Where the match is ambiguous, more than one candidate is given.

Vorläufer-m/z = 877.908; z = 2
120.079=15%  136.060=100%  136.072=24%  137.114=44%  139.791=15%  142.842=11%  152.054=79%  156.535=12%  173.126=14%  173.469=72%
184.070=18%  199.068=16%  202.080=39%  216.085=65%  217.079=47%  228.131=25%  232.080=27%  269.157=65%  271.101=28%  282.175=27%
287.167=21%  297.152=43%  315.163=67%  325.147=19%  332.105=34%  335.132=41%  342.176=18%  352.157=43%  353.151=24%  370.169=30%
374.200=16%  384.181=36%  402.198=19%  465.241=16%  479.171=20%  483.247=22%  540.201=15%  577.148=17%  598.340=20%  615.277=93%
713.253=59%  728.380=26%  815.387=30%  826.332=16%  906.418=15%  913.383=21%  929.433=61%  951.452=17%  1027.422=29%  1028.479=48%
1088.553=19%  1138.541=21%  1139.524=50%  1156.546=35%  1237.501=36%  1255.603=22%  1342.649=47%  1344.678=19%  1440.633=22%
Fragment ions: 577.15 y4 | 713.25 y5 +K[Label:13C(6)15N(2)] | 826.33 y6 +I | 913.38 y7 +S | 1027.42 y8 +N | 1440.63 y12 | 202.08 b3 +GGS | 315.16 b4 +I | 402.20 b5 +S | 728.38 b8 +VQV | 929.43 b10 +NS | 217.08 y2-98 | 332.11 y3-98 | 479.17 y4-98 | 615.28 y5-98 | 815.39 y7-98 | 465.24 y8-98^2 | 1028.48 y9-98 | 1156.55 y10-98 | 1237.50 y10-17 | 1255.60 y11-98 | 1342.65 y12-98 | 184.07 b3-18 | 297.15 b4-18 | 384.18 b5-18 | 483.25 b6-18 | 287.17 a4 | 374.20 a5 | 228.13 internal-VQ | 342.18 internal-QVN | 120.08 F immonium
Suggested sequence: GGSISVQVNSIK[Label:13C(6)15N(2)]FDS[Phospho]E [confident]
Calculated mass: 1753.8015 Da
Explained intensity: 52%
Bonds covered: 8 of 15
Organism: Homo sapiens
Observed mass: 1753.801 Da
Residues whose order the peaks leave open: G1-S3, V6-V8, F13-E16

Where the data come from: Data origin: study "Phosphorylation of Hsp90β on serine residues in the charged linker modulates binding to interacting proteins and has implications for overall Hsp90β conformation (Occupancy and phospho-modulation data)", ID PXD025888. Taxon: Homo sapiens. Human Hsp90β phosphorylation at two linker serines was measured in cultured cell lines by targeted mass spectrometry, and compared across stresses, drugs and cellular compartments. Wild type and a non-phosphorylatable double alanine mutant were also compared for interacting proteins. Instrument used: Orbitrap Fusion.